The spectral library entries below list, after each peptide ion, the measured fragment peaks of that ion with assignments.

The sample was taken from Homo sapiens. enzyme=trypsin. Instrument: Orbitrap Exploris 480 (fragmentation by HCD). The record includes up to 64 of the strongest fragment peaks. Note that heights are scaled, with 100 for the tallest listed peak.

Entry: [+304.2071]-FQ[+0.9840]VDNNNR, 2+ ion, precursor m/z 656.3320
> 110.071 | 10%
> 112.087 | 5% "immonium R-NH3"
> 136.076 | 5%
> 138.055 | 53%
> 143.081 | 5%
> 144.065 | 5%
> 155.081 | 5%
> 158.092 | 8% "y1-NH3"
> 168.065 | 7%
> 169.097 | 4%
> 171.076 | 11%
> 175.119 | 27% "y1"
> 186.076 | 8%
> 204.087 | 20%
> 226.118 | 17%
> 230.170 | 16%
> 246.185 | 11%
> 272.135 | 5% "y2-NH3"
> 305.214 | 16% "intact tag"
> 321.209 | 12%
> 323.225 | 16%
> 336.200 | 4%
> 337.204 | 10%
> 386.177 | 6% "y3-NH3"
> 388.288 | 7%
> 441.244 | 5%
> 441.266 | 30%
> 443.282 | 11%
> 451.320 | 10%
> 452.282 | 13% "b1"
> 500.220 | 9% "y4-NH3"
> 517.247 | 79% "y4"
> 517.278 | 6%
> 537.332 | 6%
> 581.323 | 14% "b2"
> 586.331 | 5%
> 609.365 | 5%
> 619.337 | 5%
> 620.354 | 6%
> 632.274 | 5% "y5"
> 638.363 | 100%
> 647.822 | 5% "prec-NH3++"
> 680.392 | 8% "b3"
> 731.341 | 10% "y6"
> 795.417 | 18% "b4"
> 860.384 | 7% "y7"
> 909.462 | 5% "b5"
> 910.472 | 18%
> 974.474 | 7%
> 1007.453 | 4%
> 1080.488 | 4%
> 1082.497 | 5%
> 1133.504 | 5%
> 1134.497 | 7%
> 1136.509 | 10%
> 1137.510 | 14%
> 1139.516 | 11%
> 1150.527 | 19%
> 1151.525 | 26%
> 1152.524 | 47%
> 1154.535 | 53%
> 1154.635 | 5%
> 1156.542 | 81%
> 1182.528 | 6%
Confidence in the match: very strong, 99%

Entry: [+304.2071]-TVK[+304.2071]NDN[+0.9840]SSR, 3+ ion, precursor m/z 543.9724
> 110.071 | 10%
> 112.087 | 9% "immonium R-NH3"
> 115.086 | 6%
> 116.070 | 6%
> 154.150 | 5%
> 158.092 | 17% "y1-NH3"
> 175.119 | 54% "y1"
> 230.170 | 32%
> 233.180 | 7%
> 245.124 | 5% "y2-NH3"
> 262.150 | 6% "y2"
> 305.214 | 15% "intact tag"
> 323.224 | 13%
> 332.156 | 5% "y3-NH3"
> 349.182 | 93% "y3"
> 349.239 | 14%
> 388.288 | 5%
> 406.261 | 11% "b1"
> 451.319 | 7%
> 464.209 | 57% "y4"
> 469.320 | 9% "b3++"
> 505.330 | 8% "b2"
> 511.765 | 19%
> 537.968 | 9% "prec-H2O+++"
> 583.854 | 16% "b5++"
> 641.368 | 22% "b6++"
> 663.352 | 6%
> 693.279 | 8% "y6"
> 700.874 | 15%
> 726.376 | 6%
> 726.878 | 7%
> 728.384 | 19%
> 734.887 | 34%
> 735.387 | 46%
> 736.892 | 43%
> 737.393 | 93%
> 738.396 | 100%
> 750.390 | 6%
> 751.890 | 7%
> 867.409 | 5%
> 868.408 | 7%
> 1010.580 | 7%
> 1012.583 | 6%
> 1125.604 | 7%
> 1126.610 | 9%
> 1127.609 | 10%
> 1246.621 | 5%
> 1290.611 | 5%
> 1299.638 | 9%
> 1302.645 | 9%
> 1303.646 | 13%
> 1307.631 | 24%
> 1309.635 | 22%
> 1311.636 | 16%
> 1313.651 | 16%
> 1315.653 | 26%
> 1317.658 | 46%
> 1319.667 | 47%
> 1321.666 | 59%
> 1343.647 | 5%
> 1345.657 | 15%
> 1347.662 | 9%
> 1349.667 | 7%
> 1350.664 | 9%
Confidence in the match: very strong, 99%

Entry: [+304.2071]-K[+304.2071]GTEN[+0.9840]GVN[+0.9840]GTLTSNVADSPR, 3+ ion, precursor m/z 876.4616
> 120.081 | 5%
> 138.055 | 19%
> 171.076 | 10%
> 175.118 | 28% "y1"
> 204.086 | 8%
> 230.170 | 20%
> 233.180 | 10%
> 255.145 | 6% "y2-NH3"
> 268.129 | 6%
> 272.171 | 12% "y2"
> 305.214 | 15% "intact tag"
> 323.225 | 12%
> 359.203 | 69% "y3"
> 360.712 | 5%
> 362.236 | 9%
> 369.262 | 7% "b1++"
> 474.232 | 6% "y4"
> 491.278 | 5%
> 512.817 | 13% "b4++"
> 517.612 | 5%
> 521.822 | 9%
> 545.266 | 8% "y5"
> 570.330 | 61% "b5++"
> 582.397 | 5%
> 598.841 | 14% "b6++"
> 634.378 | 11%
> 648.374 | 14% "b7++"
> 705.387 | 8%
> 705.888 | 46% "b8++"
> 744.412 | 7%
> 758.374 | 7% "y7"
> 784.921 | 10% "b10++"
> 791.910 | 8%
> 845.412 | 10% "y8"
> 848.433 | 6%
> 862.448 | 5%
> 862.947 | 13%
> 870.456 | 11% "prec-H2O+++"
> 946.454 | 17% "y9"
> 978.524 | 6%
> 979.516 | 8%
> 982.528 | 7%
> 984.537 | 13%
> 992.525 | 9% "b14++"
> 1059.543 | 12% "y10"
> 1160.589 | 7% "y11"
> 1199.600 | 9% "y12-H2O"
> 1217.610 | 100% "y12"
> 1224.612 | 6%
> 1227.629 | 6%
> 1233.619 | 11%
> 1234.120 | 19%
> 1235.622 | 30%
> 1237.132 | 41%
> 1249.635 | 8%
> 1251.637 | 5%
> 1253.634 | 7%
> 1255.653 | 8%
> 1256.649 | 10%
> 1326.624 | 5%
> 1332.640 | 40% "y13"
> 1488.726 | 48% "y15"
> 1596.752 | 5%
> 1603.745 | 8% "y16"
Confidence in the match: very strong, 99%

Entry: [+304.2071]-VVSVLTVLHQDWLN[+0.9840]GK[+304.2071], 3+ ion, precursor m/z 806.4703
> 110.071 | 90% "immonium H"
> 120.080 | 90%
> 136.075 | 42%
> 159.091 | 37% "immonium W"
> 175.119 | 45%
> 183.150 | 15%
> 230.169 | 49%
> 232.176 | 15%
> 233.180 | 19%
> 247.129 | 13%
> 251.150 | 15% "LH internal"
> 290.145 | 12%
> 305.214 | 61% "intact tag"
> 323.225 | 79%
> 372.732 | 13%
> 376.287 | 17% "a1"
> 381.151 | 16% "HQD internal"
> 388.286 | 17%
> 404.282 | 65% "b1"
> 418.297 | 15%
> 443.288 | 12%
> 451.319 | 100% "y1"
> 452.295 | 17%
> 475.318 | 12%
> 492.822 | 15%
> 503.350 | 16% "b2"
> 508.340 | 67% "y2"
> 519.310 | 23%
> 562.352 | 19%
> 580.363 | 12%
> 623.366 | 40% "y3"
> 626.902 | 12% "b9++"
> 632.394 | 15%
> 651.841 | 24% "y8++"
> 689.448 | 41% "b4"
> 696.422 | 16%
> 736.452 | 28% "y4"
> 744.456 | 13%
> 745.474 | 33%
> 748.441 | 37% "b11++"
> 802.534 | 30% "b5"
> 804.441 | 16%
> 823.450 | 14%
> 827.984 | 12%
> 841.483 | 13% "b12++"
> 851.443 | 14%
> 885.573 | 15% "b6-H2O"
> 903.581 | 24% "b6"
> 922.531 | 29% "y5"
> 952.501 | 13%
> 984.640 | 14% "b7-H2O"
> 1002.653 | 32% "b7"
> 1037.554 | 29% "y6"
> 1093.568 | 33%
> 1115.734 | 35% "b8"
> 1148.583 | 14% "y7-NH3"
> 1165.619 | 13% "y7"
> 1208.592 | 14%
> 1302.675 | 15% "y8"
> 1415.756 | 11% "y9"
> 1451.732 | 29%
> 1454.740 | 22%
> 1455.743 | 23%
> 1456.753 | 25%
Confidence in the match: very strong, 99%

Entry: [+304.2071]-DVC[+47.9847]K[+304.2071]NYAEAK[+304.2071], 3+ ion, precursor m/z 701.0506
> 120.081 | 5%
> 136.075 | 5% "immonium Y"
> 155.081 | 6%
> 169.133 | 31%
> 175.119 | 5%
> 197.128 | 8%
> 230.170 | 17%
> 232.176 | 5%
> 233.180 | 10%
> 305.214 | 45% "intact tag"
> 323.224 | 8%
> 388.287 | 62%
> 419.237 | 5%
> 420.240 | 74% "b1"
> 451.319 | 37% "y1"
> 491.313 | 10% "a2"
> 496.822 | 15%
> 502.329 | 9%
> 507.273 | 7%
> 508.340 | 26%
> 510.318 | 15%
> 510.819 | 100%
> 518.305 | 5%
> 519.309 | 65% "b2"
> 522.356 | 29% "y2"
> 544.341 | 5%
> 547.352 | 12%
> 551.805 | 12% "b4++"
> 561.348 | 8%
> 562.351 | 100%
> 567.841 | 5%
> 584.302 | 5%
> 586.316 | 17%
> 588.330 | 33%
> 595.372 | 36%
> 608.825 | 7% "b5++"
> 633.387 | 7% "y3-H2O"
> 651.398 | 32% "y3"
> 668.052 | 4%
> 668.874 | 8%
> 670.300 | 5% "b3"
> 682.419 | 5%
> 687.329 | 9%
> 690.358 | 7% "b6++"
> 694.351 | 34%
> 707.912 | 5% "y7-NH3++"
> 710.414 | 4% "K[+304.2071]NY internal"
> 716.424 | 27% "y7++"
> 721.434 | 4%
> 722.435 | 40% "y4"
> 732.420 | 4%
> 738.340 | 4%
> 885.498 | 23% "y5"
> 902.904 | 9%
> 910.389 | 7%
> 910.493 | 5%
> 981.530 | 5% "y6-H2O"
> 982.518 | 7% "y6-NH3"
> 999.540 | 25% "y6"
> 1111.463 | 11%
> 1270.707 | 4%
> 1271.705 | 6%
> 1274.711 | 4%
> 1275.722 | 5%
Confidence in the match: strong, 90%